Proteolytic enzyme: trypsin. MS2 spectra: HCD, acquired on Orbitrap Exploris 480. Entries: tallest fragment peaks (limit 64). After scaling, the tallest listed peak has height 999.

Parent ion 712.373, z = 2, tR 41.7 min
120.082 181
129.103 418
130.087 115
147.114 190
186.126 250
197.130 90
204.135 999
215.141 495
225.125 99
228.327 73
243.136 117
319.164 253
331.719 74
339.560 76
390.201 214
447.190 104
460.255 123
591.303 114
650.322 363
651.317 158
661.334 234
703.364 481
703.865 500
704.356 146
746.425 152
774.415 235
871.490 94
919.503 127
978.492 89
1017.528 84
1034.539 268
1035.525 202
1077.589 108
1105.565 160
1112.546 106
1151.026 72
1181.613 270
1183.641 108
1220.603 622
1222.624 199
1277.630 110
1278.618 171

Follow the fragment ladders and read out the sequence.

Precursor neutral mass is 1422.731 Da (m/z 712.373, charge state 2+).

y series (read from the C-terminus; start 19.018, water plus a proton):
y1 147.114: +128.096 = K
y2 204.135: +57.021 = G
y3 319.164: +115.029 = D
y? 650.322: +331.158 = residues left unassigned
y? 919.503: +269.181 = a gap consistent with L/I + R
y? 1181.613: +262.110 = a gap consistent with D + F
Intact peptide (MH+) less the final y ion: 242.13 = a gap consistent with E + L/I, or K + N

Series: b; read from: N-terminus; start: a proton (1.007):
b2 243.136: +242.129 = a gap consistent with E + L/I, or K + N
b3 390.201: +147.065 = F
b5 661.334: +271.133 = a gap consistent with D + R
b6 774.415: +113.081 = L/I
b8 1034.539: +260.124 = a gap consistent with L/I + M(+15.99), or P + Y
b9 1105.565: +71.026 = A
b10 1220.603: +115.038 = D
b11 1277.630: +57.027 = G
Subtract the last b ion from the whole peptide (MH+, less water): 128.10 = K

Between the cleavages of b 390.201 and y 919.503, by the precursor mass: 115.04 = D
Between the cleavages of b 661.334 and y 919.503, by the precursor mass: 156.09 = R

So far the sequence reads (242.129 Da)FDRL(260.124 Da)ADGK, with masses in place of the unread parts. Each L may be isoleucine.

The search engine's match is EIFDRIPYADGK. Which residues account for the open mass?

- EI: calculated 242.127, observed 242.129
- PY: calculated 260.116, observed 260.124
Total: 1422.714 Da calculated, 1422.731 Da from the precursor.

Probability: 99%
Labelled peaks: 120.082: imm(F); 129.103: y1-H2O+; 130.087: y1-NH3+; 147.114: y1+; 186.126: y2-H2O+; 204.135: y2+; 215.141: a2+; 225.125: b2-H2O+; 243.136: b2+; 319.164: y3+; 390.201: b3+; 447.190: internal PYAD; 460.255: y8++; 591.303: y10++; 650.322: y6+; 661.334: b5+; 703.364: precursor-H2O++; 703.865: precursor-NH3++; 746.425: a6+; 774.415: b6+; 919.503: y8+; 1034.539: b8+; 1105.565: b9+; 1181.613: y10+; 1220.603: b10+; 1277.630: b11+